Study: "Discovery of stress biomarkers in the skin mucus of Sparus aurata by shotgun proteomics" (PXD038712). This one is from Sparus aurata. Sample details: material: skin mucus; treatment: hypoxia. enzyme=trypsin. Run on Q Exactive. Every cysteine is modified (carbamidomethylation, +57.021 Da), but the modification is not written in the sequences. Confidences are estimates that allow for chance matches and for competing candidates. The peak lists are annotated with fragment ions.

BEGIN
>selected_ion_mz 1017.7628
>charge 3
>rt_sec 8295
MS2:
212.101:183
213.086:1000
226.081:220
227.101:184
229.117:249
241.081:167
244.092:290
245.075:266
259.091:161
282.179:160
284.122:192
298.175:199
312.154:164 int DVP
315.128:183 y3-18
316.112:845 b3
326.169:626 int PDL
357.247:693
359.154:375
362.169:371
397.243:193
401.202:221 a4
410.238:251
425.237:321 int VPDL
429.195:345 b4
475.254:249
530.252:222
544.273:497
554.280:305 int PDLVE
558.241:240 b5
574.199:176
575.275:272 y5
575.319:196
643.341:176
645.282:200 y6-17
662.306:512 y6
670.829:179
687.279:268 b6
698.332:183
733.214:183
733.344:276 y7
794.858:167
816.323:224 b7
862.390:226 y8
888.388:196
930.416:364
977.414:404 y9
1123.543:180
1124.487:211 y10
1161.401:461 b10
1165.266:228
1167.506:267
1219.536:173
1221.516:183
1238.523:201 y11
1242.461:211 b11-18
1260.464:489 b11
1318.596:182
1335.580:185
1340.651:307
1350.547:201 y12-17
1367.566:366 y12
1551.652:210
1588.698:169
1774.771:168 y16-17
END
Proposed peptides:
1. AEDIEEEDDDVPDLVENFDEASKNEAN 0.98
Elemental formula: C125H187N31O58
Calculated mass: 3050.2636 Da
Error: +1.0 ppm
Backbone bonds with an ion: 15 of 26
Source protein: Transcription factor BTF3 (btf3l4, A0A671V1W6)
Position in protein: 132-158
Taxon: Sparus aurata